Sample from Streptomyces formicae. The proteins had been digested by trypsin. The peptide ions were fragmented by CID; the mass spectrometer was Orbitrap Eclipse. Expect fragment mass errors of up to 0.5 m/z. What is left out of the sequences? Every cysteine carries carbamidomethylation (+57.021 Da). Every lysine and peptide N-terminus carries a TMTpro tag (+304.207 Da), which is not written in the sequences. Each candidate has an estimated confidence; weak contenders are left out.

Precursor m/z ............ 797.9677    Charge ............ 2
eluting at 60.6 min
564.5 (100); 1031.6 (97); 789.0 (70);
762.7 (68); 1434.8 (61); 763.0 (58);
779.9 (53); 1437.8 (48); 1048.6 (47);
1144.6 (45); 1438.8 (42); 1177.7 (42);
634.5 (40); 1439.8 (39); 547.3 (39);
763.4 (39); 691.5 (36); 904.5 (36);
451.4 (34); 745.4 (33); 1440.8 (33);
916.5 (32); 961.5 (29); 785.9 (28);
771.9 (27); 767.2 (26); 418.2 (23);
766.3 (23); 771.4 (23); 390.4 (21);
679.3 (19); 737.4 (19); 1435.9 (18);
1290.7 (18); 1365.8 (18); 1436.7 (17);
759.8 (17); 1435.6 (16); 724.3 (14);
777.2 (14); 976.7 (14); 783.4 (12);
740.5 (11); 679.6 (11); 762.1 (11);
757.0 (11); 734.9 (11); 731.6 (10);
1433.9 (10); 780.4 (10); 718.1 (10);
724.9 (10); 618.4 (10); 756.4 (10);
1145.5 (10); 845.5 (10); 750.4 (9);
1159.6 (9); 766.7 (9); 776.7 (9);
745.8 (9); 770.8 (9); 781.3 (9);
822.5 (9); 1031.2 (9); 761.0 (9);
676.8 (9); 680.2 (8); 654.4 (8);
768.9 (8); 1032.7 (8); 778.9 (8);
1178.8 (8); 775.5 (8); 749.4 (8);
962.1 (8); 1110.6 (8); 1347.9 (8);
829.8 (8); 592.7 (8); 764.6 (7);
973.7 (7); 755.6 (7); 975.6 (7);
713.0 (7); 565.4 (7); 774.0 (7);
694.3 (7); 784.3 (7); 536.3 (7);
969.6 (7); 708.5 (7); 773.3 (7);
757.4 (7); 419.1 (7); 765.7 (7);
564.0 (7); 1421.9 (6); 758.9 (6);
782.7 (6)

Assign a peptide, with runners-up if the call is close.
1) IESGPGADIK (prob. 0.99)

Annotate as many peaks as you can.
390.4 a1; 418.2 b1; 419.1 b1 13C; 451.4 y1; 547.3 b2; 564.5 y2; 565.4 y2 13C; 634.5 b3; 691.5 b4; 750.4 y4; 789.0 precursor-H2O 2+; 845.5 b6; 904.5 y6; 916.5 b7; 961.5 y7; 1031.6 b8; 1032.7 b8 13C; 1048.6 y8; 1144.6 b9; 1145.5 b9 13C; 1177.7 y9; 1178.8 y9 13C